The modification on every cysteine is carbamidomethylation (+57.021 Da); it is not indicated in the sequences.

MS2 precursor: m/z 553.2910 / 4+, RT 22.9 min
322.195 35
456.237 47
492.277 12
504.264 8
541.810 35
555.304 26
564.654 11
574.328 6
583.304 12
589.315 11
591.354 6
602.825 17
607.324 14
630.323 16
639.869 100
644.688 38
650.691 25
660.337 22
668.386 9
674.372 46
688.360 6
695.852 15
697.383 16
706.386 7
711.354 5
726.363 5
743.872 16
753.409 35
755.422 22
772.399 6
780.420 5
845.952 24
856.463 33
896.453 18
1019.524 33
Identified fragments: 456.24: y4 | 555.30: y5 +V | 668.39: y6 +L | 755.42: y7 +S | 856.46: y8 +T | 1019.52: y9 +Y | 602.83: y11 2+ +GK | 660.34: y12 2+ +N(deam) | 695.85: y13 2+ +A | 896.45: y17 2+ | 630.32: y18 3+ +P | 607.32: b6 | 706.39: b7 +V | 743.87: y14-H2O 2+ | 589.32: b6-H2O
Potential peptides: {"AHLPTSVNAN(deam)GKYTSLVGHSR": "firm, 98%"}
PTMs: deamidation on N10
Backbone bonds with an ion: 13 of 20
Neutral mass: 2209.135 Da
Order not fixed by the main ion series: A1-L3, T5-S6, G11-K12, G18-R21

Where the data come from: The biological source of the sample is Arabidopsis thaliana. Conditions of this sample: material: rosette leaf, StrepTactin affinity eluate. The peptides result from digestion with trypsin. Mass spectrometer used: Q Exactive.